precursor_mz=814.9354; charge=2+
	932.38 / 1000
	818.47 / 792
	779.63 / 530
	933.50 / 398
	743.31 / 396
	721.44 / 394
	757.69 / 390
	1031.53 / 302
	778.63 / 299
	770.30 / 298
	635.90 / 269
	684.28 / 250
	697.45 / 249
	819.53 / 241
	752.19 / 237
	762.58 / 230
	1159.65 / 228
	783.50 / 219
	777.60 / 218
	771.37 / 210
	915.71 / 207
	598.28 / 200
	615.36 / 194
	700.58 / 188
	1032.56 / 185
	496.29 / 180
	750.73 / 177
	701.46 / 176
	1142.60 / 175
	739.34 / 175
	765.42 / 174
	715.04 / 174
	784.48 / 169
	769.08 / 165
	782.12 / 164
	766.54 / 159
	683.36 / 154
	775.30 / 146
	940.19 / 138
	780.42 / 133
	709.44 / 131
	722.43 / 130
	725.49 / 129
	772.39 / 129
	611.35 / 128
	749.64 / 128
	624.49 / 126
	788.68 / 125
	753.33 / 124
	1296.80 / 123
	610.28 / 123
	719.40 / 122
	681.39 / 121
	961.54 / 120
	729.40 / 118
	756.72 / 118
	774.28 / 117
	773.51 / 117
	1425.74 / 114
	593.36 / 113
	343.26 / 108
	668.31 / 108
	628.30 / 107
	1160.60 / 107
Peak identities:
- 496.29: y3
- 624.49: y4
- 721.44: y5
- 818.47: y6
- 932.38: y7
- 1031.53: y8
- 1159.65: y9
- 757.69: y12^2+
- 598.28: b5
- 697.45: b6
- 1296.80: b11
- 1142.60: y9-NH3
- 783.50: a7
- 722.43: y5 iso1
- 819.53: y6 iso1
- 933.50: y7 iso1
- 1032.56: y8 iso1
- 1160.60: y9 iso1
Call: DLLQQVNPPKYE(cam)K
Probability: 0.55
Could also be: DLLQQVNPPKYEK(cam) (confidence 0.15); another sequence or form (confidence 0.30)
Too few site-determining ions to place the modification firmly.
Precursor neutral mass: 1627.856 Da

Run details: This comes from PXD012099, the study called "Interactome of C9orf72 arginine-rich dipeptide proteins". Species: Drosophila melanogaster. Sample conditions: material: brain (adult neurons); genotype: elavGS-driven polyPR (90-100 repeats) with GSTAP tag; treatment: bait: polyPR; extract: tandem affinity purification (GSTAP). Protease: trypsin. The peptide ions were fragmented by CID; the mass spectrometer was LTQ Orbitrap Velos. The fragment scans are low resolution (about ±0.5 m/z).